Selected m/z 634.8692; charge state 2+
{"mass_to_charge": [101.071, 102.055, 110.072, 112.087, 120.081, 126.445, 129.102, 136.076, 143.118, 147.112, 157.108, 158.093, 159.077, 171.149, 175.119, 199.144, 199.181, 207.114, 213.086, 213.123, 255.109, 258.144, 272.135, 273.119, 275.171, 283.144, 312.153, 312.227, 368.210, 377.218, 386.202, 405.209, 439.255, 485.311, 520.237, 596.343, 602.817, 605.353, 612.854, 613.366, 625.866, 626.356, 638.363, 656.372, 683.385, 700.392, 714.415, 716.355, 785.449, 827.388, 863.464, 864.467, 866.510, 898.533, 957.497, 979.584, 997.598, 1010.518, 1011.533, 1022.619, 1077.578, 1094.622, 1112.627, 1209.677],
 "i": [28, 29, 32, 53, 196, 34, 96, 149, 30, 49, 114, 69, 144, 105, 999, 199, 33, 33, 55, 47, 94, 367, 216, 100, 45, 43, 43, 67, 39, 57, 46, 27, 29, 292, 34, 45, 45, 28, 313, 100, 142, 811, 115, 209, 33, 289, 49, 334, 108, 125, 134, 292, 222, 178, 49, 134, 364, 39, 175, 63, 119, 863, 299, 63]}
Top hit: RDVIATPLLDR 99%
Chemical formula: C55H97N17O17
Calculated monoisotopic mass: 1267.7248 Da
Share of listed intensity explained: 57%
Bonds covered: 10 of 10
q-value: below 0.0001
Source protein: Trehalose-6-phosphate phosphatase (SMACR_07606, A0A8S9A197)
Protein positions: 698-708
Taxon: Sordaria macrospora
Observed mass: 1267.724 Da
Explained peaks: 175.12 (y1), 1094.62 (b10), 626.36 (p-17^2), 997.60 (y9), 1112.63 (y10), 866.51 (b8), 272.14 (b2), 656.37 (b6), 898.53 (y8), 625.87 (p-18^2), 979.58 (b9), 1077.58 (b10-17), 638.36 (b6-18), 157.11 (y1-18), 785.45 (y7), 613.37 (y5), 273.12 (y2-17), 255.11 (b2-17), 158.09 (y1-17), 377.22 (b7^2), 112.09 (immonium R-17), 714.42 (y6), 386.20 (y3-17), 596.34 (y5-17), 368.21 (b7-18^2), 439.26 (PLLD internal)
Looks chimeric with: TGVFYGGTPIQK, 2+, precursor 634.34. Ions: 147.11 (y1), 159.08 (b2), 258.14 (b3), 275.17 (y2), 405.21 (b4), 485.31 (y4), 863.46 (y8)

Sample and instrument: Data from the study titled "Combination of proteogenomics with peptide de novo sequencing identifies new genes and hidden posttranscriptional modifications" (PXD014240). Species: Sordaria macrospora. The sample: strain: R19027 (wild type); genotype: wild type; genome: PRJNA391581; material: mycelium; time: 7 days; medium: BMM liquid medium; method: trypsin digestion, pH 8. The protease used was trypsin.